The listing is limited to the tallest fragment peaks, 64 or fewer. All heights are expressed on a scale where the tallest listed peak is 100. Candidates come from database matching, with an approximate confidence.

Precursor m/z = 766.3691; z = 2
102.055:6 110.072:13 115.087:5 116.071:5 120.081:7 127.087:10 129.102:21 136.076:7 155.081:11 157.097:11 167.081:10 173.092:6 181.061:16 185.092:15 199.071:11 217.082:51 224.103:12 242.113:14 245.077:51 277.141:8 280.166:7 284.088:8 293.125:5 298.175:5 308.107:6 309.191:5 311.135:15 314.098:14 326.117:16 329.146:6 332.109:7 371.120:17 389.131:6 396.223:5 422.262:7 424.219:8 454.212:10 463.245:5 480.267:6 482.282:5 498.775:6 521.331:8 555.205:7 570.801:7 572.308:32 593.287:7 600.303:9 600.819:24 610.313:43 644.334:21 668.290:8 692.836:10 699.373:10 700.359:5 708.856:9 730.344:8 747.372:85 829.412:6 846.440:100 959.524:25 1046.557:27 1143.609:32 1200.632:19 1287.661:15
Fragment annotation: 102.055 [immonium E]; 110.072 [immonium H]; 120.081 [immonium F]; 127.087 [internal GP-CO]; 155.081 [internal GP]; 157.097 [internal PS-CO]; 167.081 [internal PS-H2O]; 185.092 [internal PS]; 217.082 [a2]; 224.103 [internal SGP-H2O]; 242.113 [internal SGP]; 245.077 [b2]; 280.166 [internal PSI-H2O]; 298.175 [internal PSI]; 308.107 [y2-H2O]; 314.098 [b3-H2O]; 326.117 [y2]; 329.146 [internal SGPS]; 332.109 [b3]; 371.120 [b4-H2O]; 389.131 [b4]; 422.262 [internal HRK]; 454.212 [y3]; 480.267 [y7^2]; 521.331 [internal VHRK]; 555.205 [b6-H2O]; 572.308 [y9^2]; 593.287 [y4-NH3]; 600.819 [y10^2]; 610.313 [y4]; 644.334 [y11^2]; 668.290 [b7-H2O]; 708.856 [y12^2]; 730.344 [y5-NH3]; 747.372 [y5]; 829.412 [y6-NH3]; 846.440 [y6]; 959.524 [y7]; 1046.557 [y8]; 1143.609 [y9]; 1200.632 [y10]; 1287.661 [y11]
Call: DESGPSIVHRKC[Carbamidomethyl]F
How sure: confident, 99%
Could also be: none close
Monoisotopic mass: 1530.7249 Da; Precursor mass error: -0.8 ppm; Backbone bonds with an ion: 11 of 12; Measured neutral mass: 1530.724 Da; Order taken from the database: C12-F13

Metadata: Biological source: Homo sapiens. The sample: strain: EBV-transformed B-lymphoblastoid cell line; material: cells; medium: RPMI with 10% fetal calf serum; extract: HLA-DQ bound peptides, anti-DQ affinity purification and acid elution; method: nano-LC C18, Q Exactive data-dependent acquisition, positive mode. Fragmentation technique: HCD.